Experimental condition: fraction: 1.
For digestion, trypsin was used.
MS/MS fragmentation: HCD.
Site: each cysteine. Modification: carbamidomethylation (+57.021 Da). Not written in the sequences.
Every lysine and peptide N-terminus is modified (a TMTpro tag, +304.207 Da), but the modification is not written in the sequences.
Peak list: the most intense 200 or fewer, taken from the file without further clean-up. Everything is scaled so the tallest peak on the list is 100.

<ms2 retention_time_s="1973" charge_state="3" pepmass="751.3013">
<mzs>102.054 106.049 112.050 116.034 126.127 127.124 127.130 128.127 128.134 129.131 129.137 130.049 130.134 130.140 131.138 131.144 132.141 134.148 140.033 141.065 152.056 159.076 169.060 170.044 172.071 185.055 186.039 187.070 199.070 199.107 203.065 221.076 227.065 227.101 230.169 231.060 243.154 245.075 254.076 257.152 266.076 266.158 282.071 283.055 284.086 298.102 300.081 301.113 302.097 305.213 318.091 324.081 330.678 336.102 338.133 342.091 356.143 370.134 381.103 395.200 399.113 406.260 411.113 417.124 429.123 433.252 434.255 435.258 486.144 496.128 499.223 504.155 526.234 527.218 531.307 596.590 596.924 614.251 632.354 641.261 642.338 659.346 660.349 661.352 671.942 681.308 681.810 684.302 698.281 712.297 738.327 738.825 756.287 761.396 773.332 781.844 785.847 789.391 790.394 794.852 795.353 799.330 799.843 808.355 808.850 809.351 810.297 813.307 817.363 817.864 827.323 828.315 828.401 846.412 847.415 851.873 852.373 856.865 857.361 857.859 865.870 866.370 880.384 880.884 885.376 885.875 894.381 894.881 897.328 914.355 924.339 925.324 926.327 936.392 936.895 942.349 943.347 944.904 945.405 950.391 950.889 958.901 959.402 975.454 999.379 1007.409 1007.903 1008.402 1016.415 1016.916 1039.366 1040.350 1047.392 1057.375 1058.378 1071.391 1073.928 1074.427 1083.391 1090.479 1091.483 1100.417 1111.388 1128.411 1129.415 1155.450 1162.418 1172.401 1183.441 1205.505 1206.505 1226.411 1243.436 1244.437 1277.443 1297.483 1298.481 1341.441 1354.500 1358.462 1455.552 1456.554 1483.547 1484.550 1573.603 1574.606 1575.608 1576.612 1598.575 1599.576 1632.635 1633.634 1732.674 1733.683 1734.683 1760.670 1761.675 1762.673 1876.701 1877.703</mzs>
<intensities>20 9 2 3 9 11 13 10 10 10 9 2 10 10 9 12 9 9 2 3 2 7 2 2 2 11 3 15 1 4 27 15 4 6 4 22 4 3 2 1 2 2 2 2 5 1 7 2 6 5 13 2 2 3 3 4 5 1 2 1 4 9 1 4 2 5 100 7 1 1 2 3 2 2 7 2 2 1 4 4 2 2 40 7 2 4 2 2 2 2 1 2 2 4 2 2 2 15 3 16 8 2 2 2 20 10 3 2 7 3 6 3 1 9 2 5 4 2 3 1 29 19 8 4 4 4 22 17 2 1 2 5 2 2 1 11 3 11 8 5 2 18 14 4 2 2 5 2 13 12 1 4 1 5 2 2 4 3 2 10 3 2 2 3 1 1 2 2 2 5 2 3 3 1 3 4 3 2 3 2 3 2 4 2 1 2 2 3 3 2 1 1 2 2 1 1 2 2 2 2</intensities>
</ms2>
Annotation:
- 106.049: y1
- 221.076: y2
- 336.102: y3
- 1047.392: y10
- 1162.418: y11
- 1277.443: y12
- 434.255: b1
- 531.307: b2
- 660.349: b3
- 789.391: b4
- 846.412: b5
- 975.454: b6
- 1090.479: b7
- 1205.505: b8
- 681.308: b9++
- 738.825: b10++
- 773.332: b11++
- 808.850: b12++
- 865.870: b13++
- 894.381: b14++
- 958.901: b15++
- 1016.415: b16++
- 1073.928: b17++
- 203.065: y2-H2O
- 318.091: y3-H2O
- 504.155: y5-H2O
- 642.338: b3-H2O
- 828.401: b5-H2O
- 799.843: b12-H2O++
- 856.865: b13-H2O++
- 857.361: b13-NH3++
- 885.376: b14-H2O++
- 950.391: b15-NH3++
- 1007.409: b16-H2O++
- 1007.903: b16-NH3++
- 406.260: a1
- 632.354: a3
- 761.396: a4
- 141.065: internal-S[Dehydrated]A
- 159.076: internal-EG-CO
- 169.060: internal-EG-H2O
- 172.071: internal-NG
- 185.055: internal-DS[Dehydrated]
- 187.070: internal-EG
- 199.107: internal-PE-CO
- 227.065: internal-ED-H2O
- 227.101: internal-PE
- 231.060: internal-DD
- 245.075: internal-ED
- 284.086: internal-GED-H2O
- 301.113: internal-NGE
- 302.097: internal-GED
- 338.133: internal-PEE-H2O
- 356.143: internal-PEE
- 370.134: internal-DS[Dehydrated]AN
- 417.124: internal-GEDD
- 102.054: imm(E)
- 305.213: tag ion
- 126.127: reporter
- 127.124: reporter
- 127.130: reporter
- 128.127: reporter
- 128.134: reporter
- 129.131: reporter
- 129.137: reporter
- 130.134: reporter
- 130.140: reporter
- 131.138: reporter
- 131.144: reporter
- 132.141: reporter
- 134.148: reporter
- 435.258: b1 iso1
- 661.352: b3 iso1
- 681.810: b9++ iso1
- 790.394: b4 iso1
- 809.351: b12++ iso1
- 847.415: b5 iso1
- 857.859: b13-NH3++ iso1
- 866.370: b13++ iso1
- 885.875: b14-H2O++ iso1
- 894.881: b14++ iso1
- 950.889: b15-NH3++ iso1
- 959.402: b15++ iso1
- 1008.402: b16-NH3++ iso1
- 1016.916: b16++ iso1
- 1074.427: b17++ iso1
- 1091.483: b7 iso1
- 1206.505: b8 iso1
First choice: EPEEGEDDRDS[Dehydrated]ANGEDDS [85%]
Molecular formula: C81[13C]7H131N23[15N]2O44; Monoisotopic mass: 2250.8957 Da; Precursor mass error: -6.1 ppm; Matched intensity: 72%; Backbone bonds with an ion: 17 of 17; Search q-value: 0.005; Neutral mass: 2250.882 Da; Order not fixed by the main ion series: none